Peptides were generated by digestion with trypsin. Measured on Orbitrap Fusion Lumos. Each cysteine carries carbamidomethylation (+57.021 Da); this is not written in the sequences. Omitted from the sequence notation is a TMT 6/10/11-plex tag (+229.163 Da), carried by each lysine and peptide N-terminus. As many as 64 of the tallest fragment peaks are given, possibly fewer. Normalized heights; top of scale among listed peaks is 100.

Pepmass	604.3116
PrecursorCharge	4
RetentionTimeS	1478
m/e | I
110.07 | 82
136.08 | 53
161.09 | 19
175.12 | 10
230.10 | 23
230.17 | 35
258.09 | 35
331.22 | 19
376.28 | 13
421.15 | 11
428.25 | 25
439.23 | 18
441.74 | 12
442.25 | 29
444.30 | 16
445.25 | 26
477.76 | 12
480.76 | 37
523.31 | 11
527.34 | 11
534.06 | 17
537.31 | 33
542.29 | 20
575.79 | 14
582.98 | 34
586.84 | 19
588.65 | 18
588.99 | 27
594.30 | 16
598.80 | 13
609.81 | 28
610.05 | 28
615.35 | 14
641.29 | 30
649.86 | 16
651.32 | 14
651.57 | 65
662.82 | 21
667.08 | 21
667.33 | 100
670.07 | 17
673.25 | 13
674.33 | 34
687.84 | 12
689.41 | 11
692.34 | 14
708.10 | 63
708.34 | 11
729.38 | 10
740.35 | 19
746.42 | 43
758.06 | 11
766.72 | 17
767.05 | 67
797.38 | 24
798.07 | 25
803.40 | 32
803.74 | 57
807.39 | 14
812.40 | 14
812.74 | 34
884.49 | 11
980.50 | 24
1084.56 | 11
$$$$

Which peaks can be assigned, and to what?
175.12 → y1
439.23 → y3
641.29 → y5
740.35 → y6
797.38 → y7
445.25 → b6++
480.76 → b7++
537.31 → b8++
586.84 → b9++
615.35 → b10++
649.86 → b11-H2O++
110.07 → immonium H
136.08 → immonium Y
230.17 → cleaved tag

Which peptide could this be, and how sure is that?
1. GHVTHQALVGSEATGVSDTYR (prob. 0.99)

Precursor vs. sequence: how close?
theoretical_mz=604.3120; error=-0.7 ppm.

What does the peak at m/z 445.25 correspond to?
m/z 445.25 corresponds to b6++, i.e. the first 6 residues (GHVTHQ), charge 2+.

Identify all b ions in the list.
b6, b7, b8, b9 and b10.

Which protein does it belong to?
TLDc domain-containing protein (IFI44, A0ABI7XJS9), residues 211 to 231.